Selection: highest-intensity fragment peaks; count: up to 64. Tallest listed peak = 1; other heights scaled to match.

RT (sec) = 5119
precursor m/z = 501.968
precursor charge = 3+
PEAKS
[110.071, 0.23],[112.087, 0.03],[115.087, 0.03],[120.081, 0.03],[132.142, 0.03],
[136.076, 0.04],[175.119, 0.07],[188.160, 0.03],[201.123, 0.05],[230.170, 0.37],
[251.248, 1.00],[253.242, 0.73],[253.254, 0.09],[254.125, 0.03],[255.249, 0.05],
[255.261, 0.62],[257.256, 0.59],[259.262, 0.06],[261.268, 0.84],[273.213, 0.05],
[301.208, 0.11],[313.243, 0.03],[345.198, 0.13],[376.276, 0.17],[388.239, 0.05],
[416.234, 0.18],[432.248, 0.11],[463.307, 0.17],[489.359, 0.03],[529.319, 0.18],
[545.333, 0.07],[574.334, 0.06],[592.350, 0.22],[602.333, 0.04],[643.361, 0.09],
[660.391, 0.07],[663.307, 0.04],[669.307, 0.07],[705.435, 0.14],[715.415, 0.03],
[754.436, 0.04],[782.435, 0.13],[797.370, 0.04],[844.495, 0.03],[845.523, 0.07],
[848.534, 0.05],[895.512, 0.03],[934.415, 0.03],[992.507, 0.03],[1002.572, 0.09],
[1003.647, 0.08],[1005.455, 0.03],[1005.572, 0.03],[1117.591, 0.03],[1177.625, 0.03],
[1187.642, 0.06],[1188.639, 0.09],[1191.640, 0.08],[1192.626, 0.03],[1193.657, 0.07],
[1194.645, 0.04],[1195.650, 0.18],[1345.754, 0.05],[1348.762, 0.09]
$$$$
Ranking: {"(tmt)-DALNRLESK(tmt)": "99%"}
Modifications: a TMT 6/10/11-plex tag on the N-terminus and a TMT 6/10/11-plex tag on K9
Bond coverage: 8 of 8
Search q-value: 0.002
Precursor neutral mass: 1502.882 Da
Order taken from the database: none
Assignments: R-NH3 immonium at 112.087, intact tag at 230.170, b1 at 345.198, y1 at 376.276, a2 at 388.239, b2 at 416.234, y2 at 463.307, b3 at 529.319, y3 at 592.350, b4 at 643.361, y4 at 705.435, b5-NH3 at 782.435, b6-NH3 at 895.512

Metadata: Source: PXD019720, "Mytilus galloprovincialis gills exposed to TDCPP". Sample from Mytilus galloprovincialis. Conditions of this sample: run type: fraction series; material: gills; mixed conditions: control, solvent control (acetone) and TDCPP 10 µg/L at 7 and 28 days; extract: high pH reversed-phase peptide fraction; fraction: fraction 4. Proteolytic enzyme: trypsin. MS used: LTQ Orbitrap Elite.